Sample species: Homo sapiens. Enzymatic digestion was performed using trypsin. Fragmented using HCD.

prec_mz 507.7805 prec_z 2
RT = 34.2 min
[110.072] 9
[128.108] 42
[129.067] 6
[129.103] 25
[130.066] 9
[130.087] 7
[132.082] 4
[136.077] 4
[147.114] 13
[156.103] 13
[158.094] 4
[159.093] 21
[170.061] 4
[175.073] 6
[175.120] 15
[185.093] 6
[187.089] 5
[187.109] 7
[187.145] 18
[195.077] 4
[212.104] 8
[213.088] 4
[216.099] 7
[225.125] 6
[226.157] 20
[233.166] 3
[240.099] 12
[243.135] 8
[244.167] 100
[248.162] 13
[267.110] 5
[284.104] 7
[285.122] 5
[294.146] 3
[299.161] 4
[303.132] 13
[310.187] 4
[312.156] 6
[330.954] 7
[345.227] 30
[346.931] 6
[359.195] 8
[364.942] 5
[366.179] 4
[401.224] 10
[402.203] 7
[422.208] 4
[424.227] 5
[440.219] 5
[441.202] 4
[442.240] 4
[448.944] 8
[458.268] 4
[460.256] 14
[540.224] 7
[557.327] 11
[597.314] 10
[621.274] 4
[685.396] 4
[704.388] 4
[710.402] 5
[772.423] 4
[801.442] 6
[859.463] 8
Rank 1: (ac)-ISSQVVDPK (confident, 99%)
Modified residues: acetylation on the N-terminus; Molecular formula: C44H75N11O16
Assignments: y1 (147.11) | y2 (244.17) | y3 (359.20) | y4 (458.27) | y5 (557.33) | y6 (685.40) | y7 (772.42) | y8 (859.46) | b1 (156.10) | b2 (243.14) | y1-18 (129.10) | y1-17 (130.09) | y2-18 (226.16) | b2-18 (225.13) | b3-18 (312.16) | b4-18 (440.22) | b4-17 (441.20) | a1 (128.11) | int(SSQ-18) (285.12) | int(SSQ) (303.13) | int(SSQV) (402.20)